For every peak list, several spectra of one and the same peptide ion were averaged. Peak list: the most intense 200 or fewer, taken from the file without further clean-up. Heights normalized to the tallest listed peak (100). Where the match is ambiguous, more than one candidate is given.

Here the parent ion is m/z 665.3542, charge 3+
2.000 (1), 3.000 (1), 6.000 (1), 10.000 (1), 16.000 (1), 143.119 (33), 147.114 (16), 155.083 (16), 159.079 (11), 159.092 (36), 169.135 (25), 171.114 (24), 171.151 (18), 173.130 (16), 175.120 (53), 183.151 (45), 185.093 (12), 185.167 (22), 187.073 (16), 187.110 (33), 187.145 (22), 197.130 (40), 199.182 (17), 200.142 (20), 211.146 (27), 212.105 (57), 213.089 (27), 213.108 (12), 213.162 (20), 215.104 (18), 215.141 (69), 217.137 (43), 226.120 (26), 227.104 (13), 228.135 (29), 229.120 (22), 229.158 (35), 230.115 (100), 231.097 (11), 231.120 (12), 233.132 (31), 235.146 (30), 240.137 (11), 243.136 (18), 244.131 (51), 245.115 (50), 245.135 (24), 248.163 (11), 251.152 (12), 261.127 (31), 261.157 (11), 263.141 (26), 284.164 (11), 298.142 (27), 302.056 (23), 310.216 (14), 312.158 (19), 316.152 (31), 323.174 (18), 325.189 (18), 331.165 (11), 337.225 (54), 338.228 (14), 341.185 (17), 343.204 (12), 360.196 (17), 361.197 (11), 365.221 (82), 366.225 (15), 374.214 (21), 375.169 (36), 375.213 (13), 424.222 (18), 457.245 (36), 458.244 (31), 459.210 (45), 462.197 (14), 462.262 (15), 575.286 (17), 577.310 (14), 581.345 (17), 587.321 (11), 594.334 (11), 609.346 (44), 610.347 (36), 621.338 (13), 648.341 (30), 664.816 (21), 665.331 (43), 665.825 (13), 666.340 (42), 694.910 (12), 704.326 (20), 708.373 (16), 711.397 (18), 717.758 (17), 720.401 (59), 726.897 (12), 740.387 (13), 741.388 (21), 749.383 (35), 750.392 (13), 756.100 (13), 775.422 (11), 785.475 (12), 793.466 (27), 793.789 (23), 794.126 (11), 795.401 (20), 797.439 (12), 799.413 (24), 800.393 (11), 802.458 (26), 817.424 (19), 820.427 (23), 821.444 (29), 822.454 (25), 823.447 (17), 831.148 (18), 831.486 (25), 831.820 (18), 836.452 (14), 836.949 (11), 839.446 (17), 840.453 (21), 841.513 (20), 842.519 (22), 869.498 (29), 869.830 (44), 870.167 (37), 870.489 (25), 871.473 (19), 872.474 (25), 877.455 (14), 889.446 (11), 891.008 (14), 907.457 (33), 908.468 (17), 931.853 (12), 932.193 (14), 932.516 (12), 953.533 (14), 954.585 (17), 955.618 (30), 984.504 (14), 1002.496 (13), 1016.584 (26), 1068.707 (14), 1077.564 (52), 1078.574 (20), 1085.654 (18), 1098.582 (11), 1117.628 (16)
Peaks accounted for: [(147.114, "y1 +K"), (248.163, "y2 +T"), (462.262, "y4 +DV"), (648.341, "y5 +W"), (749.383, "y6 +T"), (820.427, "y7 +A"), (907.457, "y8 +S"), (1077.564, "y10 +GL"), (243.136, "b2 +EI"), (889.446, "y8-H2O"), (312.158, "b3-H2O"), (215.141, "a2"), (159.092, "imm. W"), (750.392, "y6 13C"), (908.468, "y8 13C"), (1078.574, "y10 13C")]
Best hit: EISP[Dimethyl]YSIVGLSATWDVTK (0.90)
Calculated mass: 1993.0408 Da; Intensity explained: 12%; Backbone bonds with an ion: 9 of 17; Order not shown by the fragments: E1-I2, S3-V8, G9-L10, D15-V16

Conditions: The material is from Escherichia coli. How were the ions fragmented? By HCD.